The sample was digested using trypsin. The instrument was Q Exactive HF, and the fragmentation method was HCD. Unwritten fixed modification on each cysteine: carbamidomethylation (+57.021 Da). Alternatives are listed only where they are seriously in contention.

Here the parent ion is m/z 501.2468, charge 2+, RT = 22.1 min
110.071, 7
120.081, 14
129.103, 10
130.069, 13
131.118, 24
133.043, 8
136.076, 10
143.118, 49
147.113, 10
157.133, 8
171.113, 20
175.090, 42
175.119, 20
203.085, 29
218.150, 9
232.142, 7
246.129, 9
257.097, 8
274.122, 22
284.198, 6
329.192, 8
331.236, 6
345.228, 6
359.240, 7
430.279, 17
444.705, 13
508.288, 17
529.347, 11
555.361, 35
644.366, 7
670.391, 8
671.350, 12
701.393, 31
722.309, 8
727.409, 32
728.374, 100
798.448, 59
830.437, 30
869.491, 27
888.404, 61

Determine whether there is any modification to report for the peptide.
No reportable modification.

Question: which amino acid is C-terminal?
Arginine (R).

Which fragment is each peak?
y1 = 175.119 | y2 = 232.142 | y3 = 345.228 | y4 = 508.288 | y5 = 671.350 | y6 = 728.374 | y7 = 888.404 | y7(2+) = 444.705 | b2 = 274.122 | a2 = 246.129 | imm. C(cam) = 133.043 | imm. Y = 136.076

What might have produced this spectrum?
  ICGYYLGR: 99%
Further peaks fit a co-eluting peptide: GLEGDVAIAR, charge 2, m/z 500.77; its peaks: b2 = 171.113 | y3 = 359.240 | y4 = 430.279 | y5 = 529.347 | y7 = 701.393 | y8 = 830.437